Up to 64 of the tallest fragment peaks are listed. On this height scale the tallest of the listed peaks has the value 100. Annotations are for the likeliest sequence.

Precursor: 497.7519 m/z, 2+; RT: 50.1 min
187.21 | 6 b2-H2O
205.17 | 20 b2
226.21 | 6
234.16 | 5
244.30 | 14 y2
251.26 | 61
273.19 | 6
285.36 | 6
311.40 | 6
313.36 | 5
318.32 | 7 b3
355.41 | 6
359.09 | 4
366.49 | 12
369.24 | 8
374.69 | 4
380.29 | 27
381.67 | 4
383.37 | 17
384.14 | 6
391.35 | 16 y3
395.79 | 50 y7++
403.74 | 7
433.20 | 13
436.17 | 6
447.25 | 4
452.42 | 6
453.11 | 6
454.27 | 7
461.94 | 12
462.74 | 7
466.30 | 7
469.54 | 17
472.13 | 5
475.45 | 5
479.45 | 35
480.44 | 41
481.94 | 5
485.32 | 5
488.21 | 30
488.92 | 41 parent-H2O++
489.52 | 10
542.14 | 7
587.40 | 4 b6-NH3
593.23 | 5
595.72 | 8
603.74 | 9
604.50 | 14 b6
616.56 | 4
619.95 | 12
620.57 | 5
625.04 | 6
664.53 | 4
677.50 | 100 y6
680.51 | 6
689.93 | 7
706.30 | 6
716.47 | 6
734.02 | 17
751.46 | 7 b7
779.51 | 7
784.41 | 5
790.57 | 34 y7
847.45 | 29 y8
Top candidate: FGIGNDFPK
Assignment confidence: 99%
Modifications: none; Formula: C47H67N11O13; Monoisotopic mass: 993.4920 Da; Mass error: -2.7 ppm; Share of listed intensity explained: 39%; Bond coverage: 5 of 8; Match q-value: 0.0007; Protein: Peptidyl-tRNA hydrolase (pth, Q89YZ2); Position in protein: 133-141; Species: Bacteroides thetaiotaomicron

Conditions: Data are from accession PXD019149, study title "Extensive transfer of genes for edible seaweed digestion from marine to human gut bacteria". The sample was taken from Bacteroides thetaiotaomicron. Conditions of this sample: strain: 3731. Peptides were produced with trypsin as the protease. Fragmentation by CID; spectra measured on LTQ Orbitrap Classic. Fragment m/z values are accurate only to about 0.5.